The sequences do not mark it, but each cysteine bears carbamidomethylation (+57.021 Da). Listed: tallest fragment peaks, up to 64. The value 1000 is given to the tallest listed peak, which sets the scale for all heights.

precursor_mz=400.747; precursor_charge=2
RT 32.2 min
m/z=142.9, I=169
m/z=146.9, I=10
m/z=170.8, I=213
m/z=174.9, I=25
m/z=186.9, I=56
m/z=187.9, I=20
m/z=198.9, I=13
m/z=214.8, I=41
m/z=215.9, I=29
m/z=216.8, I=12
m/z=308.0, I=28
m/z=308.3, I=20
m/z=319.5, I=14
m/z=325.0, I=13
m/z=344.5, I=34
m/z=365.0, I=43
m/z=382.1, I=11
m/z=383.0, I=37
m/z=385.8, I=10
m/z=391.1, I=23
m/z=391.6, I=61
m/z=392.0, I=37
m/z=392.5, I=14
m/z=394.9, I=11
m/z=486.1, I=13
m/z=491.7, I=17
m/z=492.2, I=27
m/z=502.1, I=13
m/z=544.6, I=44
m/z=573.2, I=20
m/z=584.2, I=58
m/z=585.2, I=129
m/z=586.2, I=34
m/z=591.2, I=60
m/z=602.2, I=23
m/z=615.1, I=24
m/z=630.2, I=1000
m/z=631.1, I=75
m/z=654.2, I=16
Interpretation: AVGAEILK
P(correct): 98%
Formula: C36H65N9O11
Observed mass: 799.479 Da
Stretches of unproven order: A1-V2, G3-K8
Ions assigned: 142.9: a_2+ | 170.8: b_2+ | 391.6: p-H2O++ | 630.2: y_6+ | 631.1: y_6+ isotope

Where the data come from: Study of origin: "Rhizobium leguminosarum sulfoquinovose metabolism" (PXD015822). Sampled organism(s): Rhizobium cf. leguminosarum. Experimental condition: material: whole cell lysate; treatment: sulfoquinovose. Cleaved with trypsin. Mass spectrometer: LTQ Orbitrap Elite. Fragmentation method: CID. Fragments were measured at unit resolution, so match them within 0.5 m/z.